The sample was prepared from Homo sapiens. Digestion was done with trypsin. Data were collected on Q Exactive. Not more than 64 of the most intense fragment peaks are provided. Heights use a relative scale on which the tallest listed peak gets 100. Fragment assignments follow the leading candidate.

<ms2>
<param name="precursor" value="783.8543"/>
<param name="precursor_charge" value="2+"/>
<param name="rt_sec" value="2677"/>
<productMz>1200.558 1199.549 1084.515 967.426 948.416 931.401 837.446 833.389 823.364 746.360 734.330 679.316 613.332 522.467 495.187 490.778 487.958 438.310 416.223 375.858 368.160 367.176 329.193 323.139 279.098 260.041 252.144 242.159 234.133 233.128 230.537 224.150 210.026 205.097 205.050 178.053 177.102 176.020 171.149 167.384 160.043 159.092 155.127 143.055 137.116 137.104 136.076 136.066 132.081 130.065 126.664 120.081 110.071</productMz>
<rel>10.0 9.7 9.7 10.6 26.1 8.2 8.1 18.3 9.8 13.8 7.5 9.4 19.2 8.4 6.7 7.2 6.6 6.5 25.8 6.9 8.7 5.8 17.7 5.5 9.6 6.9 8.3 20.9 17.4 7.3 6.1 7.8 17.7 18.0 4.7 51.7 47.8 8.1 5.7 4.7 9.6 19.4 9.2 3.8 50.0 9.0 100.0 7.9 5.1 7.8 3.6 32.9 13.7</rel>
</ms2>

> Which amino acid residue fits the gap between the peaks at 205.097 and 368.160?
The separation is 163.063, consistent with tyrosine (Y) at residue mass 163.063.

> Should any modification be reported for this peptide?
Yes, it is modified: a heavy SILAC label on K5 and a heavy SILAC label on K14.

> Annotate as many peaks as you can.
155.127  y1
242.159  y2
329.193  y3
416.223  y4
746.360  y7
833.389  y8
948.416  y9
1084.515  y10
1199.549  y11
205.097  b2
368.160  b3
734.330  b6
137.116  y1-H2O
224.150  y2-H2O
177.102  a2
252.144  internal-DK[Label:13C(6)15N(2)]
279.098  internal-YD
120.081  imm F
136.076  imm Y
159.092  imm W
1200.558  y11 M+1

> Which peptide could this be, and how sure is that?
GFYDK[Label:13C(6)15N(2)]DSSGWSSSK[Label:13C(6)15N(2)] [very strong]

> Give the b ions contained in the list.
b2, b3 and b6.

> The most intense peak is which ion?
The peak at m/z 136.076 is imm Y: the immonium ion of tyrosine.

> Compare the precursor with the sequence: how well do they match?
The m/z calculates to 783.8557, so the error is -1.8 ppm.

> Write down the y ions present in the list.
y1, y2, y3, y4, y7, y8, y9, y10 and y11.